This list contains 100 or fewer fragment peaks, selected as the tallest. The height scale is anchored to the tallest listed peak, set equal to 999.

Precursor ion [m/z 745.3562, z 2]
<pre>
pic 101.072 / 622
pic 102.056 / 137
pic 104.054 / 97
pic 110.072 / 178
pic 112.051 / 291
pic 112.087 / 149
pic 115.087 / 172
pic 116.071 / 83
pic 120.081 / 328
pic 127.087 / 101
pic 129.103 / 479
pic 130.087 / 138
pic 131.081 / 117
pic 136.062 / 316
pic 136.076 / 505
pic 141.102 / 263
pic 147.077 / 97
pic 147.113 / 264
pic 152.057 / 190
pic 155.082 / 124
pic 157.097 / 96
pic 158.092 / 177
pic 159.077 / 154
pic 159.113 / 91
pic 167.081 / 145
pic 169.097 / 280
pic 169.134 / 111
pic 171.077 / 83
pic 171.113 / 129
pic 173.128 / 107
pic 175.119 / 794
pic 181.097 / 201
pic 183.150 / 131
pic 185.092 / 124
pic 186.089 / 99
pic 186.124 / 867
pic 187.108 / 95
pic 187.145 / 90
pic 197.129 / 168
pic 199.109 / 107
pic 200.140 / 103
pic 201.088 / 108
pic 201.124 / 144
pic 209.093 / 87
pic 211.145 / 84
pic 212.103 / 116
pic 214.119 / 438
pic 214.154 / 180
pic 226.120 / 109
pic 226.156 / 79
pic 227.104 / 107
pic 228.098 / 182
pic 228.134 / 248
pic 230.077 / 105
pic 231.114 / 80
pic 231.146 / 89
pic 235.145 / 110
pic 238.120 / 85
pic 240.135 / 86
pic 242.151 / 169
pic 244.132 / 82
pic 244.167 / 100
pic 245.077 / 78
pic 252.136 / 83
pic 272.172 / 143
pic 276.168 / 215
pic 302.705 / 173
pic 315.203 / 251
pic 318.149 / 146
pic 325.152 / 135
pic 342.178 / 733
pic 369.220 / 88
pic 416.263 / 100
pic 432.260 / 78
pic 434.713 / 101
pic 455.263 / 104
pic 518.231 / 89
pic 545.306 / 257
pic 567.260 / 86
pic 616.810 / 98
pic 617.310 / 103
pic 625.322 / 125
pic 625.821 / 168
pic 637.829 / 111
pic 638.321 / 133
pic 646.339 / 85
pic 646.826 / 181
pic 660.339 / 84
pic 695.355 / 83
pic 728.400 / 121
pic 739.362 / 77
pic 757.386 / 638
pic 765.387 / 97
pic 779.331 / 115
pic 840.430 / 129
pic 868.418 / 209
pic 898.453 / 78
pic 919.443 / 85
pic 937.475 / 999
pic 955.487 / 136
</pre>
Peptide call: NVQLPT(+79.97)PDEQLR
Conf.: 0.99
Modified residues: phosphorylation on T6; Formula: C60H101N18O24P; Calculated monoisotopic mass: 1488.6974 Da; Bond coverage: 8 of 11; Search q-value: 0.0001; Protein match: non-specific serine/threonine protein kinase (stk-30, Q7RX41); Measured neutral mass: 1488.698 Da
Fragment matches:
m/z 937.475: y8-H3PO4
m/z 186.124: a2
m/z 175.119: y1
m/z 342.178: b3
m/z 757.386: y6
m/z 101.072: Q immonium
m/z 214.119: b2
m/z 545.306: y4
m/z 158.092: y1-NH3
m/z 112.087: R-NH3 immonium
m/z 102.056: E immonium
m/z 325.152: b3-NH3
m/z 840.430: y7-H3PO4
m/z 455.263: b4
m/z 416.263: y3
m/z 518.231: y8++
m/z 660.339: y5

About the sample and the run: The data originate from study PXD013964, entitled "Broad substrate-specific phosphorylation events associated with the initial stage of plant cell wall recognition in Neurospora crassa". The material is from Neurospora crassa. The peptides result from digestion with trypsin. Instrument of acquisition: Q Exactive.